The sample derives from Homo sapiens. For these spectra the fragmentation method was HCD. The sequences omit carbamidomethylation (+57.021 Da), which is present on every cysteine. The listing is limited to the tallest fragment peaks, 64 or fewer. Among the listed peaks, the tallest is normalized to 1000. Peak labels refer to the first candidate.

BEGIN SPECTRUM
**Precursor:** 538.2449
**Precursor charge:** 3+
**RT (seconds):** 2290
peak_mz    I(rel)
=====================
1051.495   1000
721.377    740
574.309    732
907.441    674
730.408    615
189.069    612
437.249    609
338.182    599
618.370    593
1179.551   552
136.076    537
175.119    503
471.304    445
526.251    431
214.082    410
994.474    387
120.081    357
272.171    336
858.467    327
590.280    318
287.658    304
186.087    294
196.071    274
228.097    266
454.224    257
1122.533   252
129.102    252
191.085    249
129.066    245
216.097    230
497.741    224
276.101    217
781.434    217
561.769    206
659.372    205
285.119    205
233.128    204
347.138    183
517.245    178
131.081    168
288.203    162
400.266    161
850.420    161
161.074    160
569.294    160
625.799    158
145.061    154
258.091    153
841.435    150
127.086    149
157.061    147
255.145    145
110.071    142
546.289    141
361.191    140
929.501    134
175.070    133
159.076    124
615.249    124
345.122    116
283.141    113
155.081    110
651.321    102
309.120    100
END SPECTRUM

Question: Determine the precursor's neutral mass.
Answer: The m/z less the proton mass (1.00728), all multiplied by 3, is 1611.713 Da.

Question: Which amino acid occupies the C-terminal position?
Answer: Arginine (R)

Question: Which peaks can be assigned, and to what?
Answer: 175.119 y1 +R, 338.182 y2 +Y, 437.249 y3 +V, 574.309 y4 +H, 287.658 y4++, 721.377 y5 +F, 361.191 y5++, 850.420 y6 +E, 907.441 y7 +G, 454.224 y7++, 994.474 y8 +S, 497.741 y8++, 1051.495 y9 +G, 526.251 y9++, 1122.533 y10 +A, 561.769 y10++, 1179.551 y11 +G, 590.280 y11++, 625.799 y12++ +A, 189.069 b2 +MG, 276.101 b3 +S, 517.245 y9-H2O++, 258.091 b3-H2O, 345.122 b4-H2O, 161.074 a2, 129.066 internal AG, 131.081 internal SA-CO, 145.061 internal GS, 157.061 internal SS-H2O, 159.076 internal SA, 175.070 internal SS, 186.087 internal GAG, 216.097 internal SAG, 110.071 imm(H), 120.081 imm(F), 136.076 imm(Y)

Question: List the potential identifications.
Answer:
- MGSSAGAGSGEFHVYR (firm, 99%)

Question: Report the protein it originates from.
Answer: PRKR-interacting protein 1 (PRKRIP1, Q9H875), residues 68 to 83.

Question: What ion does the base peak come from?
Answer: mz=1051.495; ion=y9; description=the last 9 residues (GSGEFHVYR), charge 1+